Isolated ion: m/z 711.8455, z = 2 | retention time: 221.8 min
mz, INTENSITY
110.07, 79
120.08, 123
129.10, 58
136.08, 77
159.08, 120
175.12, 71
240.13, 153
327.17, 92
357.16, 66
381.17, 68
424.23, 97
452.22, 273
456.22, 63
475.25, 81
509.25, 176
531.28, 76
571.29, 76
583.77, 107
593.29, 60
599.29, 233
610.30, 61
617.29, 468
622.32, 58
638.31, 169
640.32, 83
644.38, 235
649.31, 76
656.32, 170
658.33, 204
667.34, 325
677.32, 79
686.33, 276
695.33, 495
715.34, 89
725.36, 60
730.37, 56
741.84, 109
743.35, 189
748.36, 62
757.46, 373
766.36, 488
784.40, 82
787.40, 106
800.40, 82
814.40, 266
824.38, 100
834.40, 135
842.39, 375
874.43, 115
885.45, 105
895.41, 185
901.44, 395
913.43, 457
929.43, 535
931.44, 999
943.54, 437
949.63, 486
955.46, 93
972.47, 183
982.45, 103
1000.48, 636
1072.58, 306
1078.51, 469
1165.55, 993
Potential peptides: {"GTVSFGSGLHGWAF": "secure"}
Precursor mass error: +2.6 ppm
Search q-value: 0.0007
From protein: Elongation factor 2, putative (BN1205_043820, B6KID3)
Protein positions: 201-214
Order not shown by the fragments: G1-V3, H10-G11, W12-F14
Assigned peaks: 617.29: y5+, 730.37: y6+ +L, 787.40: y7+ +G, 874.43: y8+ +S, 931.44: y9+ +G, 1078.51: y10+ +F, 1165.55: y11+ +S, 1000.48: b11+, 913.43: y9-H2O+, 240.13: b3-H2O+, 327.17: b4-H2O+, 381.17: int(HGW), 110.07: Imm-H, 120.08: Imm-F

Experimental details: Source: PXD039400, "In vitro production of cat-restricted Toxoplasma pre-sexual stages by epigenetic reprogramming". The study covers Homo sapiens and Toxoplasma gondii RH. Experimental condition: strain: RH AP2XII-1 mAID / AP2XI-2 mAID; material: infected human foreskin fibroblast cells; genotype: AP2XII-1 and AP2XI-2 conditional double knockdown (auxin-inducible degron); treatment: indole-3-acetic acid (AP2 depletion); time: 48 h; medium: DMEM with 10% fetal bovine serum. Digestion was done with trypsin. Instrument: Q Exactive HF.